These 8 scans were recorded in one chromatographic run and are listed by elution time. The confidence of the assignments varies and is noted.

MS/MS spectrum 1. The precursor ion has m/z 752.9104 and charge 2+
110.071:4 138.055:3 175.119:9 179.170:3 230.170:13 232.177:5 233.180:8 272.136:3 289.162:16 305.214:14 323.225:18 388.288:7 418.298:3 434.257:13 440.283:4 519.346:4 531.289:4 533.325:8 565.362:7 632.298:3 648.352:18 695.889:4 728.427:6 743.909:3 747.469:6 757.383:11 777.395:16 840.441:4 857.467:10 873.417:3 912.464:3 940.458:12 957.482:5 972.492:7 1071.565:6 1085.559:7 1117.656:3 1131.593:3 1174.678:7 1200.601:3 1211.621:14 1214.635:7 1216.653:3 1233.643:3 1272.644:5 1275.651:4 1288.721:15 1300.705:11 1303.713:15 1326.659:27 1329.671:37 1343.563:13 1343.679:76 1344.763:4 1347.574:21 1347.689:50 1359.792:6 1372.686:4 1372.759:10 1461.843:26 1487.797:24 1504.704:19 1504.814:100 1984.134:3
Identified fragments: 565.362 y2 +K[+304.2071]N | 728.427 y3 +Y | 857.467 y4 +E | 972.492 y5 +D | 1071.565 y6 +V | 434.257 b1 +[+304.2071]-E | 533.325 b2 +V | 648.352 b3 +D | 777.395 b4 +E | 940.458 b5 +Y | 1372.759 b6 +K[+304.2071] | 840.441 y4-NH3 | 912.464 a5 | 1344.763 a6 | 743.909 p-H2O²⁺ | 1504.814 p | 305.214 tag ion
Peptide call: [+304.2071]-EVDEYK[+304.2071]N
Confidence: 99%
Could also be: none found
Error: -0.2 ppm | Intensity explained: 31%

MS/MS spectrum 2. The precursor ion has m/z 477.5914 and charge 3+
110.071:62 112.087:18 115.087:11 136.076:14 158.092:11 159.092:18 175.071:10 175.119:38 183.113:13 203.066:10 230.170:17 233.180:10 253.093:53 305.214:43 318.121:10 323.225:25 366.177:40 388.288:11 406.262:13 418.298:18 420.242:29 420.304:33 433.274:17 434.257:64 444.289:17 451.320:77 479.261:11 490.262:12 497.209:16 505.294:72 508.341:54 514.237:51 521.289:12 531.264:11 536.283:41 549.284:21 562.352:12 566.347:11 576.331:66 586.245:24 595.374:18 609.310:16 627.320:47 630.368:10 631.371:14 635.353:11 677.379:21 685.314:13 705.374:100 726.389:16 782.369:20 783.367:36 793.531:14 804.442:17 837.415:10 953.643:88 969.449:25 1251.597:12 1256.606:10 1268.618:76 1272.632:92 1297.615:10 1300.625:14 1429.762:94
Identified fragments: 175.119 y1 +R | 514.237 y4 +QN[-17.0265]N | 627.320 y5 +L | 726.389 y6 +V | 434.257 b1 +[+304.2071]-E | 505.294 b2 +A | 576.331 b3 +A | 705.374 b4 +E | 804.442 b5 +V | 158.092 y1-NH3 | 497.209 y4-NH3 | 837.415 y7-H2O | 406.262 a1 | 677.379 a4 | 112.087 R-NH3 immonium | 305.214 tag ion
Peptide call: [+304.2071]-EAAEVLQN[-17.0265]NR
Confidence: 30%
Could also be: [+304.2071]-EAAEVLQNN[-17.0265]R (30%); [+304.2071]-EAAEVLQ[-17.0265]NNR (15%)

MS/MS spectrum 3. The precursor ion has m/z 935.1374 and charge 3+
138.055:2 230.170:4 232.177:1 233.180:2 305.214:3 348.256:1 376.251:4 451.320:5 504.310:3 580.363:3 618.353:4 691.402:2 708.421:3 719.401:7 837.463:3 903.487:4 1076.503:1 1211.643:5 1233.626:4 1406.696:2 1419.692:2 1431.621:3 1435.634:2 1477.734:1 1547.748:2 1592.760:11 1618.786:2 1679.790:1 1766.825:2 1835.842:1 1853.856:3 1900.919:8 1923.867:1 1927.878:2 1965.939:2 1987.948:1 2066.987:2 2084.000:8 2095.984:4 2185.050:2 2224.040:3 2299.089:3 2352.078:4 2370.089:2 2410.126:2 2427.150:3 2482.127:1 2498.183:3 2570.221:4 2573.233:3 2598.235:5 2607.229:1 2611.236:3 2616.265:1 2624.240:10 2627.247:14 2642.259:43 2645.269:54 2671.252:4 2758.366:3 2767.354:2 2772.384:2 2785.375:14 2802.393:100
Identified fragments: 451.320 y1 +K[+304.2071] | 580.363 y2 +E | 708.421 y3 +Q | 837.463 y4 +E | 1211.643 y8 | 1419.692 y10 +AD[+21.9819] | 1547.748 y11 +Q | 1618.786 y12 +A | 1900.919 y15 +PGQ | 1987.948 y16 +S | 376.251 b1 +[+304.2071]-A | 504.310 b2 +Q | 618.353 b3 +N | 719.401 b4 +T | 903.487 b6 +PS | 1592.760 b13 | 1679.790 b14 +S | 1766.825 b15 +S | 1853.856 b16 +S | 2095.984 b18 +LE | 2224.040 b19 +Q | 2066.987 y17-H2O | 2410.126 y20-H2O | 1835.842 b16-H2O | 348.256 a1 | 691.402 a4 | 305.214 tag ion
Peptide call: [+304.2071]-AQNTPSPGQAQADSSSLEQEK[+304.2071] plus a sodium ion in place of a proton (+21.982 Da), site not determined
Confidence: 90%
Could also be: none found

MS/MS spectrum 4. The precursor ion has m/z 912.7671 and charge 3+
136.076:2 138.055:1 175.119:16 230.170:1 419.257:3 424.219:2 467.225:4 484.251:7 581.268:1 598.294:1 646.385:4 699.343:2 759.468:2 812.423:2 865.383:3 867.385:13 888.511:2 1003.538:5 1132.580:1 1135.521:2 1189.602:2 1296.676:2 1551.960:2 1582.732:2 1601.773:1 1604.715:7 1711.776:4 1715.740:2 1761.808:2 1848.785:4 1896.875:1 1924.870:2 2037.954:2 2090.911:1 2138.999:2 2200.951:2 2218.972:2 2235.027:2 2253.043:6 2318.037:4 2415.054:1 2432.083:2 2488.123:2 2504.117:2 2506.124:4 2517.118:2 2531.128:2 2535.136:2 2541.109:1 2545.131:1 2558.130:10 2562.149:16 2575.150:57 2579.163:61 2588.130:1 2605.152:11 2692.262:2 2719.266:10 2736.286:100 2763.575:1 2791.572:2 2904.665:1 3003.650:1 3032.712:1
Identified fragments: no ion series assigned
Peptide call: unknown

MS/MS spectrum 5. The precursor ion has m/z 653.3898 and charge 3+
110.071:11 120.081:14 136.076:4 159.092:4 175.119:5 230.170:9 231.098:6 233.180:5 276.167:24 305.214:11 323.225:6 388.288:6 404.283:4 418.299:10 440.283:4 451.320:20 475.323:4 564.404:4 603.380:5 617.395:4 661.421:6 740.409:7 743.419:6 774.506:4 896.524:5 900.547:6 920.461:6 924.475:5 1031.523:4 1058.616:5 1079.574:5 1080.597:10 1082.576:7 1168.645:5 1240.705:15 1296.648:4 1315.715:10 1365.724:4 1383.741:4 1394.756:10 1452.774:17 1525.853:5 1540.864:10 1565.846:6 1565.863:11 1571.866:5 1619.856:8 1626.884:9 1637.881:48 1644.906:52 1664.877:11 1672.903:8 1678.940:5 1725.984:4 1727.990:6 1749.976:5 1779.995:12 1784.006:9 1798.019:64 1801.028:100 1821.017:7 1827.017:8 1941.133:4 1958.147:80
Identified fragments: 451.320 y1 +K[+304.2071] | 564.404 y2 +I | 1540.864 y11 | 418.299 b1 +[+304.2071]-L | 475.323 b2 +G | 603.380 b3 +Q | 1080.597 b7 | 1394.756 b10 +ISN | 661.421 y3-NH3 | 1958.147 p | 305.214 tag ion
Peptide call: [+304.2071]-LGQLNIDISNIK[+304.2071], carrying a sodium ion in place of a proton (+21.982 Da) at an undetermined site
Confidence: 40%
Could also be: none found

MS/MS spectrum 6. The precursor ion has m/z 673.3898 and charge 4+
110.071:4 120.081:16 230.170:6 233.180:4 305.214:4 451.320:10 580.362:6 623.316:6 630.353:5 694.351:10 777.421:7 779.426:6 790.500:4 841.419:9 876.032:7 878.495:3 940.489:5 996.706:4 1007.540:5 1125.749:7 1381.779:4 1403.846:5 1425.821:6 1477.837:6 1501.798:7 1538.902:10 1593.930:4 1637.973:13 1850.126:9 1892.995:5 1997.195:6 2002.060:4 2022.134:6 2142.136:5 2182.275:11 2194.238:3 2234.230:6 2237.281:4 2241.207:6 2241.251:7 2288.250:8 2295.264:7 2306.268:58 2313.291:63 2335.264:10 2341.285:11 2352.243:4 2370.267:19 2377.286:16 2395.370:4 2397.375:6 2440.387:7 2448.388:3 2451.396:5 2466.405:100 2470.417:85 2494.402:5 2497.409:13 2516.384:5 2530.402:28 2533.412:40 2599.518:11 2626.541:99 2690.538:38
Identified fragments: 451.320 y1 +K[+304.2071] | 996.706 y3 +IK[+304.2071] | 1125.749 y4 +E | 1425.821 y6 +YD[+21.9819] | 1538.902 y7 +L | 1637.973 y8 +V | 876.032 y9²⁺ +L | 1850.126 y10 +V | 1997.195 y11 +F | 2182.275 y14 +GGA | 623.316 b4 | 694.351 b5 +A | 841.419 b6 +F | 940.489 b7 +V | 630.353 b5-CH4SO | 777.421 b6-CH4SO | 1501.798 b12-CH4SO | 2690.538 p | 120.081 F immonium | 305.214 tag ion
Peptide call: [+304.2071]-GM[+15.9949]GGAFVLVLYDEIK[+304.2071]K[+304.2071] with a sodium ion in place of a proton (+21.982 Da) (unlocalised)
Confidence: 40%
Could also be: none found

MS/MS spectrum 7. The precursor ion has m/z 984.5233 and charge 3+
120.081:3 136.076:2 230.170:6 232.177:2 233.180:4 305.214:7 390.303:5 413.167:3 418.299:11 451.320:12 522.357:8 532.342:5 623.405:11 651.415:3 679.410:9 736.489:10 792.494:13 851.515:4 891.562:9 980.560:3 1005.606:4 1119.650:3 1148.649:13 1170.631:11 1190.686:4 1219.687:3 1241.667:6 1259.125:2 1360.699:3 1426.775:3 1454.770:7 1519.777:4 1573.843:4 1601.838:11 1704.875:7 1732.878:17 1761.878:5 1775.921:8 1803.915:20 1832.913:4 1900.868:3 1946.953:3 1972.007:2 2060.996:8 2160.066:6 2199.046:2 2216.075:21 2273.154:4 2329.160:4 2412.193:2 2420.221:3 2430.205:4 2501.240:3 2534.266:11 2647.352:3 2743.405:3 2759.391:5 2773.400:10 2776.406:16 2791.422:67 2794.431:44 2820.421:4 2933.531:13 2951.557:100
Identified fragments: no ion series assigned
Peptide call: no peptide assigned

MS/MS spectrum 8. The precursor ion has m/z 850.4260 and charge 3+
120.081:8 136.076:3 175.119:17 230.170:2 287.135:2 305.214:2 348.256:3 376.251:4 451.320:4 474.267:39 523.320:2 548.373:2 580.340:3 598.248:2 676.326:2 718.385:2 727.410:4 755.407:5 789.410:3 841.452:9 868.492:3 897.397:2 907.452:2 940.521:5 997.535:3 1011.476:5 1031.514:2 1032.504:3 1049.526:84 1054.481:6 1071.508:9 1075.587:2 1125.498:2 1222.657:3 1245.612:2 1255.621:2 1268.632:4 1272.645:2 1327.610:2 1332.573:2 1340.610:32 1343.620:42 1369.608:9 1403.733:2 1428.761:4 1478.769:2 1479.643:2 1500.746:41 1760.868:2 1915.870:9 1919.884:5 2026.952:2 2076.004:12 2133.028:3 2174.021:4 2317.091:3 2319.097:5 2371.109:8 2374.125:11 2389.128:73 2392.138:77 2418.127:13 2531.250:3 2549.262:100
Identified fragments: no ion series assigned
Peptide call: unassigned

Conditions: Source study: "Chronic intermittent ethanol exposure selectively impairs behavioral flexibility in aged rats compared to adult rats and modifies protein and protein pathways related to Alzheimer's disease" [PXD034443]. The biological source of the sample is Rattus norvegicus. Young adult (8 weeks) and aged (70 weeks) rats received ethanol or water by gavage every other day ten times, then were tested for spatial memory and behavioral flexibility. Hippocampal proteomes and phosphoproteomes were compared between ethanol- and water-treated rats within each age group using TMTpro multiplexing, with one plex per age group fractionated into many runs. Recorded for this sample: material: hippocampus; time: aged (70 weeks old at start); tmt mix: ethanol gavage and water gavage rats; fraction: 14. Digestion of the proteins employed trypsin. Spectrometer: Q Exactive HF.